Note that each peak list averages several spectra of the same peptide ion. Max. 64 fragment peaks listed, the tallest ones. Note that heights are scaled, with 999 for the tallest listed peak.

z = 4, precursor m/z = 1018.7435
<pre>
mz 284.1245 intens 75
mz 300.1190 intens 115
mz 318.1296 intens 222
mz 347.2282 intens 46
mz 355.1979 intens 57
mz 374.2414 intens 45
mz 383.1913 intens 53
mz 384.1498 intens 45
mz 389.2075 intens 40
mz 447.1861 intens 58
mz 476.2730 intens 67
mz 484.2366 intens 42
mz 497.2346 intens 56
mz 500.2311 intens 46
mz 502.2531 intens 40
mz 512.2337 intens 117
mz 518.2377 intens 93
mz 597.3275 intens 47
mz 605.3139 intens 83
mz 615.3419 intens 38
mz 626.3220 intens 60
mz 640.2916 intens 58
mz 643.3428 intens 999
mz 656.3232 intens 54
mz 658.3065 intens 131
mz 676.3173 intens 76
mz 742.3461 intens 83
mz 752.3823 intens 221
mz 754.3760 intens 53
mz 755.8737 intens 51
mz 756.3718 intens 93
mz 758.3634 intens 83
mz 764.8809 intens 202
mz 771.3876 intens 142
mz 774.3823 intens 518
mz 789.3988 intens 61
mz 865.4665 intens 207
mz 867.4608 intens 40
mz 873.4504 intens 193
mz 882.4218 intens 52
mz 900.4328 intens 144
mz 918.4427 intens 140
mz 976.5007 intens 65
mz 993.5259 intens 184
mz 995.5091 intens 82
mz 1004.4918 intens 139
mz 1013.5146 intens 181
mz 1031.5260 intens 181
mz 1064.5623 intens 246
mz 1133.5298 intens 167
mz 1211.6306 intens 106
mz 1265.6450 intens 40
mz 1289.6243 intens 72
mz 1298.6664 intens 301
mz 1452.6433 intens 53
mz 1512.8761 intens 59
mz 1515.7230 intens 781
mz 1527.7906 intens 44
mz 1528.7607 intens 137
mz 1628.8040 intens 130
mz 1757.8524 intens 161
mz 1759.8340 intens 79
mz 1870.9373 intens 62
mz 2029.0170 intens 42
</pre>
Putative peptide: TTDVTGTIELPEGVEM(ox)VMPGDN(deam)IKMVVTLIHPIAM(ox)DDG, less likely / TTDVTGTIELPEGVEM(ox)VMPGDN(deam)IKM(ox)VVTLIHPIAMDDG, less likely / TTDVTGTIELPEGVEMVM(ox)PGDN(deam)IKMVVTLIHPIAM(ox)DDG, less likely / TTDVTGTIELPEGVEM(ox)VM(ox)PGDN(deam)IKMVVTLIHPIAMDDG, less likely
Labelled peaks (first sequence):
<pre>
mz 284.1245 intens 75 "internal PEG"
mz 300.1190 intens 115 "b3-H2O"
mz 318.1296 intens 222 "b3"
mz 347.2282 intens 46 "?"
mz 355.1979 intens 57 "?"
mz 374.2414 intens 45 "?"
mz 383.1913 intens 53 "internal PEGV"
mz 384.1498 intens 45 "?"
mz 389.2075 intens 40 "?"
mz 447.1861 intens 58 "internal IAM(ox)D"
mz 476.2730 intens 67 "?"
mz 484.2366 intens 42 "?"
mz 497.2346 intens 56 "?"
mz 500.2311 intens 46 "b5-H2O"
mz 502.2531 intens 40 "?"
mz 512.2337 intens 117 "internal PEGVE"
mz 518.2377 intens 93 "?"
mz 597.3275 intens 47 "?"
mz 605.3139 intens 83 "?"
mz 615.3419 intens 38 "?"
mz 626.3220 intens 60 "internal PGDN(deam)IK"
mz 640.2916 intens 58 "?"
mz 643.3428 intens 999 "?"
mz 656.3232 intens 54 "?"
mz 658.3065 intens 131 "b7-H2O"
mz 676.3173 intens 76 "b7"
mz 742.3461 intens 83 "?"
mz 752.3823 intens 221 "?"
mz 754.3760 intens 53 "?"
mz 755.8737 intens 51 "?"
mz 756.3718 intens 93 "?"
mz 758.3634 intens 83 "?"
mz 764.8809 intens 202 "?"
mz 771.3876 intens 142 "b8-H2O"
mz 774.3823 intens 518 "?"
mz 789.3988 intens 61 "b8"
mz 865.4665 intens 207 "?"
mz 867.4608 intens 40 "?"
mz 873.4504 intens 193 "?"
mz 882.4218 intens 52 "?"
mz 900.4328 intens 144 "b9-H2O"
mz 918.4427 intens 140 "b9"
mz 976.5007 intens 65 "?"
mz 993.5259 intens 184 "?"
mz 995.5091 intens 82 "?"
mz 1004.4918 intens 139 "?"
mz 1013.5146 intens 181 "b10-H2O"
mz 1031.5260 intens 181 "b10"
mz 1064.5623 intens 246 "?"
mz 1133.5298 intens 167 "?"
mz 1211.6306 intens 106 "?"
mz 1265.6450 intens 40 "?"
mz 1289.6243 intens 72 "?"
mz 1298.6664 intens 301 "?"
mz 1452.6433 intens 53 "?"
mz 1512.8761 intens 59 "?"
mz 1515.7230 intens 781 "?"
mz 1527.7906 intens 44 "?"
mz 1528.7607 intens 137 "?"
mz 1628.8040 intens 130 "?"
mz 1757.8524 intens 161 "?"
mz 1759.8340 intens 79 "?"
mz 1870.9373 intens 62 "?"
mz 2029.0170 intens 42 "?"
</pre>

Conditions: organism=Escherichia coli. Method used for fragmentation: HCD.